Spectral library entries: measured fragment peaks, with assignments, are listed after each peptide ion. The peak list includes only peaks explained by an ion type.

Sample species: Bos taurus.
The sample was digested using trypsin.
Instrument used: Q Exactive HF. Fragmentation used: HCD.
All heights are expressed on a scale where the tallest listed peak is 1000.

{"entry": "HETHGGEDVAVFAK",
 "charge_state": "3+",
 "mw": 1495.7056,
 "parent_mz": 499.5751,
 "mass_to_charge": [110.071,120.081,129.102,130.084,147.113,183.113,200.139,201.123,218.151,239.115,267.108,281.622,365.215,432.167,481.701,517.218,1033.427],
 "relInt": [684,704,495,253,474,344,241,618,273,531,181,174,237,1000,495,595,251],
 "ann": ["H immonium","F immonium","y1-H2O","y1-NH3","y1","y3²⁺","y2-H2O","y2-NH3","y2","a2","b2","b5²⁺","y3","b8²⁺","b9²⁺","b10²⁺","b10"]}
Probability correct: 0.99